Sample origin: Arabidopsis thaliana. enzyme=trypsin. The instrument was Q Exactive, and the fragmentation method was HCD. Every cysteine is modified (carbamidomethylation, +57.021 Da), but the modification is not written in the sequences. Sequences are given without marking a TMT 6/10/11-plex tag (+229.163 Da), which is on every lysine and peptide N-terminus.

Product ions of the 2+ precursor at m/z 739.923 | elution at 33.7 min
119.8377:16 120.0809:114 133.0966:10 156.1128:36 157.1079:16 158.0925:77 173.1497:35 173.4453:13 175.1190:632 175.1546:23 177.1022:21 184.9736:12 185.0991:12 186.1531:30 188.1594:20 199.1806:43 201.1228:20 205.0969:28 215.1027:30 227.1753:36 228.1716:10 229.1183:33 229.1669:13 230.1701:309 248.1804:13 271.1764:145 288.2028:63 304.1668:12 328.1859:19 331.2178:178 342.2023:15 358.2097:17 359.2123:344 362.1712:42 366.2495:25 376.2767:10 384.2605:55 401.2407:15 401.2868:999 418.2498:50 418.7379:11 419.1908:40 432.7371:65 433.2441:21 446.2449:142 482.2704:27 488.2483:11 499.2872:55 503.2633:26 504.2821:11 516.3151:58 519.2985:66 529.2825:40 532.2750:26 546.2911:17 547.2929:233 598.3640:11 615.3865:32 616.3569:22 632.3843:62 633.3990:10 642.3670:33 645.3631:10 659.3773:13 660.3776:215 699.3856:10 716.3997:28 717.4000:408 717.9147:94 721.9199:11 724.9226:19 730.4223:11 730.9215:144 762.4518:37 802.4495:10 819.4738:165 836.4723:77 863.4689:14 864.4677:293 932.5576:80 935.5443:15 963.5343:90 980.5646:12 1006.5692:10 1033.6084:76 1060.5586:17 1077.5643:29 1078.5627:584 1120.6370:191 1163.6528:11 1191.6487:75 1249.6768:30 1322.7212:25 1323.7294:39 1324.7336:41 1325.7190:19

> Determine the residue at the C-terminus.
Arginine [R].

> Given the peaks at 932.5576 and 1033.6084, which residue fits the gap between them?
Measured gap 101.0508 versus residue mass 101.0477: a match to threonine (T).

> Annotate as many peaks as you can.
175.12	y1+
288.20	y2+
401.29	y3+
516.32	y4+
615.39	y5+
762.45	y6+
819.47	y7+
932.56	y8+
1033.61	y9+
1120.64	y10+
359.21	b1+
446.24	b2+
547.29	b3+
660.38	b4+
717.40	b5+
864.47	b6+
963.53	b7+
1078.56	b8+
1191.65	b9+
157.11	y1-H2O+
158.09	y1-NH3+
271.18	y2-NH3+
384.26	y3-NH3+
499.29	y4-NH3+
802.45	y7-NH3+
529.28	b3-H2O+
642.37	b4-H2O+
699.39	b5-H2O+
1060.56	b8-H2O+
331.22	a1+
418.25	a2+
519.30	a3+
632.38	a4+
836.47	a6+
935.54	a7+
1163.65	a9+
730.92	precursor-H2O++
177.10	int. GF-CO
199.18	int. LL-CO
201.12	int. DL-CO
205.10	int. GF
215.10	int. VD
227.18	int. LL
229.12	int. DL
304.17	int. GFV
328.19	int. VDL
342.20	int. DLL
362.17	int. FVD
419.19	int. GFVD
120.08	F immonium
230.17	intact tag

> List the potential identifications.
1. ESTLGFVDLLR 99%

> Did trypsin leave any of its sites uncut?
Zero missed sites.

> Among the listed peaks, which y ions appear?
y1, y2, y3, y4, y5, y6, y7, y8, y9 and y10.

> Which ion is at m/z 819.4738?
m/z 819.4738 is y7+: the last 7 residues (GFVDLLR), charge 1+.

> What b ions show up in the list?
b1, b2, b3, b4, b5, b6, b7, b8 and b9.